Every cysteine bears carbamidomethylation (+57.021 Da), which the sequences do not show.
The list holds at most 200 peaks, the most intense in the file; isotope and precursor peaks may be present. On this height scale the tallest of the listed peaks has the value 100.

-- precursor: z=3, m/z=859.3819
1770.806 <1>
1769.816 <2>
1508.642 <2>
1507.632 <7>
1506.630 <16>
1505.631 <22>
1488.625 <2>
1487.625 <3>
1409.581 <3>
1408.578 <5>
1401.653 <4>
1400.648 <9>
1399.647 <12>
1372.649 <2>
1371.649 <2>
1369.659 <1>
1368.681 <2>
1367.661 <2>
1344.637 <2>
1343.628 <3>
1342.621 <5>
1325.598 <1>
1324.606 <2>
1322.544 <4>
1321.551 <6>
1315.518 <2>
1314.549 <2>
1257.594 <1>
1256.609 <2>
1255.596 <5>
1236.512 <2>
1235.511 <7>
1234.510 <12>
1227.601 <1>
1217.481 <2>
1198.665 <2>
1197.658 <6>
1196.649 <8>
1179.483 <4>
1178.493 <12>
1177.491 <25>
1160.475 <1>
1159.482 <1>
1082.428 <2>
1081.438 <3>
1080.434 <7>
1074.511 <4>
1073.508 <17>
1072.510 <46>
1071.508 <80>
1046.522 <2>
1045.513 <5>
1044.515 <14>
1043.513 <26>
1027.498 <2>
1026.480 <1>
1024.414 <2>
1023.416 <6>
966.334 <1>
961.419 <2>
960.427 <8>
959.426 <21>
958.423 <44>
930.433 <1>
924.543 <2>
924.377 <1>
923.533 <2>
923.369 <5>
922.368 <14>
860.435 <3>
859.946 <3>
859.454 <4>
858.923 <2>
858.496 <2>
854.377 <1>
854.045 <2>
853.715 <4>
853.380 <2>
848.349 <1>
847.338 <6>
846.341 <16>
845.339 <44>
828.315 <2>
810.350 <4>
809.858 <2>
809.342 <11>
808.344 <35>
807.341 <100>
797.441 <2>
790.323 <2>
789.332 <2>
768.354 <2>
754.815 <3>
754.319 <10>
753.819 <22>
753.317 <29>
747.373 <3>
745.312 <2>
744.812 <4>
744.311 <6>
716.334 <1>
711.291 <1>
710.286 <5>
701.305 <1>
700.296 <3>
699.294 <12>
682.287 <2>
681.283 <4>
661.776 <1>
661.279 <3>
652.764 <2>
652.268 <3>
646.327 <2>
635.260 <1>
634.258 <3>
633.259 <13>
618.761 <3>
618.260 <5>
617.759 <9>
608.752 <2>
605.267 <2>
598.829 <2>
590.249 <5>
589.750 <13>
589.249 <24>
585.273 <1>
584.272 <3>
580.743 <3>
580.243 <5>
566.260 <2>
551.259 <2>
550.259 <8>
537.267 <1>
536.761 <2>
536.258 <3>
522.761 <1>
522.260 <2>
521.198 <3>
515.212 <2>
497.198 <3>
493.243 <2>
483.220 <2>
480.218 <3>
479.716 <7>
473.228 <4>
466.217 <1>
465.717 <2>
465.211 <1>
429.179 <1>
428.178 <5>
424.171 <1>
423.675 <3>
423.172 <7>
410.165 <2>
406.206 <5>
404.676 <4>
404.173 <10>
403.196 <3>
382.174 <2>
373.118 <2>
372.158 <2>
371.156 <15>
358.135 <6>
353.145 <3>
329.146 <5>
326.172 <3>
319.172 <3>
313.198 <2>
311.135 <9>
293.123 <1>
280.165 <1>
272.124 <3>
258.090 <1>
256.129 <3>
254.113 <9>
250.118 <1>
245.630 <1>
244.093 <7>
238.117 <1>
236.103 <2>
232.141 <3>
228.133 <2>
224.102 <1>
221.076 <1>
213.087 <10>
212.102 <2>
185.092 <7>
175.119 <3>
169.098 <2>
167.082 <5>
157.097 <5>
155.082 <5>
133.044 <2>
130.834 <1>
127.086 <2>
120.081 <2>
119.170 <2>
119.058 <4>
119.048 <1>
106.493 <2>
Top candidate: RGVCCPDLLPSSGPGTDPCGSSSGR (confidence 99%)
Modified residues: only the fixed ones | Chemical formula: C101H166N34O39S3 | Theoretical neutral mass: 2575.1214 Da | Explained intensity: 85% | Bonds covered: 20 of 24 | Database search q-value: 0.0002 | Species: Mus musculus | Measured neutral mass: 2575.124 Da
Fragment ions: 807.34 = y8 | 1071.51 = b9 | 1072.51 = b9 isotope | 958.42 = b8 | 845.34 = b7 | 808.34 = y8 isotope | 753.32 = y16 2+ | 1043.51 = a9 | 1177.49 = y12 | 589.25 = y12 2+ | 753.82 = y16 2+ isotope | 1505.63 = y16 | 959.43 = b8 isotope | 1073.51 = b9 2nd isotope | 1506.63 = y16 isotope | 846.34 = b7 isotope | 371.16 = int PGTD | 922.37 = y9 | 1044.52 = a9 isotope | 589.75 = y12 2+ isotope | 633.26 = b5 | 1178.49 = y12 isotope | 1234.51 = y13 | 1399.65 = b13 | 809.34 = y8 2nd isotope | 404.17 = y8 2+ | 754.32 = y16 2+ 2nd isotope | 213.09 = int PD | 254.11 = int PSS-H2O | 1400.65 = b13 isotope | 617.76 = y13 2+ | 960.43 = b8 2nd isotope | 550.26 = y6 | 423.17 = b7 2+ | 1235.51 = y13 isotope | 185.09 = int PS | 479.72 = b8 2+ | 1507.63 = y16 2nd isotope | 1080.43 = y11 | 847.34 = b7 2nd isotope | 1321.55 = y14 | 744.31 = y16-H2O 2+ | 1023.42 = y10 | 618.26 = y13 2+ isotope | 923.37 = y9 isotope | 406.21 = y4 | 1045.51 = a9 2nd isotope | 1342.62 = b12 | 155.08 = int GP | 1408.58 = y15 | 167.08 = int PS-H2O | 329.15 = int PSSG | 580.24 = y12-H2O 2+ | 1255.60 = b11 | 157.10 = int GV | 710.29 = y7 | 590.25 = y12 2+ 2nd isotope | 810.35 = y8 3rd isotope | 1074.51 = b9 3rd isotope | 1322.54 = y14 isotope | 1401.65 = b13 2nd isotope | 473.23 = b4 | 404.68 = y8 2+ isotope | 853.72 = p-NH3 3+ | 744.81 = y16-H2O 2+ isotope | 1409.58 = y15 isotope | 480.22 = b8 2+ isotope | 1343.63 = b12 isotope | 634.26 = b5 isotope | 754.82 = y16 2+ 3rd isotope | 661.28 = y14 2+ | 423.68 = b7 2+ isotope | 256.13 = int PGT | 652.27 = y14-H2O 2+ | 319.17 = y3 | 580.74 = y12-H2O 2+ isotope | 536.26 = b9 2+ | 175.12 = y1 | 1081.44 = y11 isotope | 326.17 = int PDL | 618.76 = y13 2+ 2nd isotope | 232.14 = y2 | 272.12 = int PSS | 1487.63 = y16-H2O | 551.26 = y6 isotope | 790.32 = y8-NH3 | 373.12 = int CPD | 1024.41 = y10 isotope | 133.04 = immonium C(cam) | 1236.51 = y13 2nd isotope | 853.38 = p-H2O 3+ | 1488.63 = y16-H2O isotope | 854.05 = p-NH3 3+ isotope | 1371.65 = a13 | 313.20 = b3 | 789.33 = y8-H2O | 372.16 = int PGTD isotope | 809.86 = y17 2+ | 745.31 = y16-H2O 2+ 2nd isotope | 536.76 = b9 2+ isotope | 1344.64 = b12 2nd isotope | 1372.65 = a13 isotope | 1256.61 = b11 isotope | 1508.64 = y16 3rd isotope | 652.76 = y14-H2O 2+ isotope | 828.32 = b7-NH3 | 212.10 = int GPG | 127.09 = int GP-CO | 608.75 = y13-H2O 2+ | 1324.61 = b12-H2O | 483.22 = int PSSGPG | 1046.52 = a9 3rd isotope | 768.35 = b15-H2O 2+ | 605.27 = a5 | 1217.48 = y13-NH3 | 537.27 = b9 2+ 2nd isotope | 661.78 = y14 2+ isotope | 924.38 = y9 2nd isotope | 635.26 = b5 2nd isotope | 848.35 = b7 3rd isotope | 258.09 = int CP | 854.38 = p-NH3 3+ 2nd isotope | 930.43 = a8 | 1160.48 = y12-NH3 | 1227.60 = a11 | 238.12 = y5-H2O 2+ | 711.29 = y7 isotope | 1159.48 = y12-H2O | 1325.60 = b12-H2O isotope

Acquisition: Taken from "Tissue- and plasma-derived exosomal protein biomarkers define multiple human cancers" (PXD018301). Species listed for the study: Homo sapiens and Mus musculus. Sample conditions: strain: AsPC-1 (pancreatic cancer cell line); material: exosomes from cell culture supernatant; extract: sequential ultracentrifugation, tryptic digest. Protease used: trypsin. MS/MS fragmentation: HCD.